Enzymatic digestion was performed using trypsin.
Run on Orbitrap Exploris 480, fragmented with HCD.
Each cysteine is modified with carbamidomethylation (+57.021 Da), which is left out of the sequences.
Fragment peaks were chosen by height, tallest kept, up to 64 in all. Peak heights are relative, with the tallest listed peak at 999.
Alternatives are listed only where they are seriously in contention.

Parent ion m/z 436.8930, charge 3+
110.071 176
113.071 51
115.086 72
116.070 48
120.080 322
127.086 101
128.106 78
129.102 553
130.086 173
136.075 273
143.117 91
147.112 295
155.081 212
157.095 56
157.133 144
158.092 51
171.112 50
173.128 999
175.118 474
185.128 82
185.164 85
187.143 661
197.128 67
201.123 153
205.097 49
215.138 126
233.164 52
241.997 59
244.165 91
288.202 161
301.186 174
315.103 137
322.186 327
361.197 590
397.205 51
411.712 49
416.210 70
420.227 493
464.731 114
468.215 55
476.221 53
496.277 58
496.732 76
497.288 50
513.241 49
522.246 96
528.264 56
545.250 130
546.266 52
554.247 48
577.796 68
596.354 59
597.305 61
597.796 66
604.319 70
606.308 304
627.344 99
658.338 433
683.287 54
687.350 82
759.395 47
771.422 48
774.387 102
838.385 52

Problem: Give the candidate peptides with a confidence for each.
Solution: PGVTDHREELR
Chance of being right: 99%

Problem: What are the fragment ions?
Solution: immonium H (110.071), a2 (127.086), b2 (155.081), y1-NH3 (158.092), y1 (175.118), y2 (288.202), y6-NH3++ (411.712), y6++ (420.227), y8++ (528.264), y9++ (577.796), y10-H2O++ (597.305), y10-NH3++ (597.796), y10++ (606.308)

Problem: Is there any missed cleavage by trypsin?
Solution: The sequence shows 1: after R7.

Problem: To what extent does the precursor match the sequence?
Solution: Calculated m/z 436.8933 implies an error of -0.8 ppm.